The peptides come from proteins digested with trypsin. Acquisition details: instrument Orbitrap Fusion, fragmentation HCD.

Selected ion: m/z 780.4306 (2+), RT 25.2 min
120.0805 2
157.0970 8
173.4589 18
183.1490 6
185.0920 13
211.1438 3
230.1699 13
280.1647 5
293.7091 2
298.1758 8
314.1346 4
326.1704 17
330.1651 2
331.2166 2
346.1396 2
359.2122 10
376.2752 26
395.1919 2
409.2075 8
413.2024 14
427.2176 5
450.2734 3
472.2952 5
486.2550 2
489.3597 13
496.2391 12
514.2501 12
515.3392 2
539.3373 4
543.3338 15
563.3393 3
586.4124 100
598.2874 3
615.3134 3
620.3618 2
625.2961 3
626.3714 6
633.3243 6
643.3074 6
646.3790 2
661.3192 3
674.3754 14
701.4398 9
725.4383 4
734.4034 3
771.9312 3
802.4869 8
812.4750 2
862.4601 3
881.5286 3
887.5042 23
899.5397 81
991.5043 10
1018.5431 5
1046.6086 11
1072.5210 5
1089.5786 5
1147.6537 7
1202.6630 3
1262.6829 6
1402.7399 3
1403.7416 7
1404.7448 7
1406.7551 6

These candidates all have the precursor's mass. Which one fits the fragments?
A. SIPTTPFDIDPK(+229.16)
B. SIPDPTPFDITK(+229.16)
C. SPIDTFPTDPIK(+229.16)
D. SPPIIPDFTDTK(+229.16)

Answer: C

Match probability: 0.99
Peak annotations: 120.0805 immonium F | 157.0970 a2 | 183.1490 int PI-CO | 185.0920 b2 | 211.1438 int PI | 230.1699 tag ion | 280.1647 b3-H2O | 298.1758 b3 | 314.1346 int PTD | 326.1704 int PID | 330.1651 int IDT | 376.2752 y1 | 395.1919 b4-H2O | 413.2024 b4 | 427.2176 int PIDT | 450.2734 y6²⁺ | 486.2550 a5 | 489.3597 y2 | 496.2391 b5-H2O | 514.2501 b5 | 586.4124 y3 | 633.3243 a6 | 643.3074 b6-H2O | 661.3192 b6 | 701.4398 y4 | 802.4869 y5 | 881.5286 y6-H2O | 899.5397 y6 | 1046.6086 y7 | 1147.6537 y8 | 1262.6829 y9